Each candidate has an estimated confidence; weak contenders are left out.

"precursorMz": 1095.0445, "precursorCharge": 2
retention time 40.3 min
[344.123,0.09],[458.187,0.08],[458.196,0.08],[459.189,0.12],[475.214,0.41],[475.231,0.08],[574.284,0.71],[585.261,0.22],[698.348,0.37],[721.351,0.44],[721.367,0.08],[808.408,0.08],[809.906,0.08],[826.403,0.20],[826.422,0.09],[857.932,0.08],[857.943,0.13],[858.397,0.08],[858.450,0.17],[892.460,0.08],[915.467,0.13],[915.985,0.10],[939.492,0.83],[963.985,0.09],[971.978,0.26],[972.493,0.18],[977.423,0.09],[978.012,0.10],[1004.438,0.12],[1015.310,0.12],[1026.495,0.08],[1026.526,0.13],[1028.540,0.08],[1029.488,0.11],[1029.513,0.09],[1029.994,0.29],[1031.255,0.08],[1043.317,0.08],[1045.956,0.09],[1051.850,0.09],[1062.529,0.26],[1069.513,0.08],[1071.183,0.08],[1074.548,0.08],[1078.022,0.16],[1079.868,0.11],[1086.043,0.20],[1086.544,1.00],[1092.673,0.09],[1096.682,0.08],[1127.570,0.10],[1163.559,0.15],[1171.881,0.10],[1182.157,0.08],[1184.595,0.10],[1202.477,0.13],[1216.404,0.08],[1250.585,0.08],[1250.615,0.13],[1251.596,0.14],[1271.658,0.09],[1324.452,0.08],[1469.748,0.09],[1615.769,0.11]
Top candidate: RPDSELQLSTGNGLFVNNDL, probability 0.99
PTMs: none; Theoretical neutral mass: 2188.0760 Da; Mass error: -0.7 ppm; Share of listed intensity explained: 60%; Cleavages seen: 12 of 19; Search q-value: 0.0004; Residues whose order the peaks leave open: R1-E5, N12-L14
Fragment ions: 1086.544 prec-NH3++ | 939.492 b8 | 574.284 y5 | 721.351 y6 | 475.214 y4 | 698.348 b6 | 971.978 b18++ | 1062.529 y10 | 585.261 b5 | 1086.043 prec-H2O++ | 826.403 b7 | 858.450 b16++ isotope | 1163.559 y11 | 857.943 b16++ | 1026.526 b9 | 1250.615 y12 | 1029.488 b19++ | 1184.595 b11 | 1127.570 b10 | 344.123 internal-NND | 475.231 internal-FVNN | 458.187 y4-NH3 | 808.408 b15++

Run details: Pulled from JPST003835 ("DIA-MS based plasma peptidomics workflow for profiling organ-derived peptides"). Sample: Mus musculus. Sample conditions: material: liver; extract: endogenous peptide extract. The spectra come from peptides that were not subjected to protease digestion. The peptides were measured on timsTOF HT.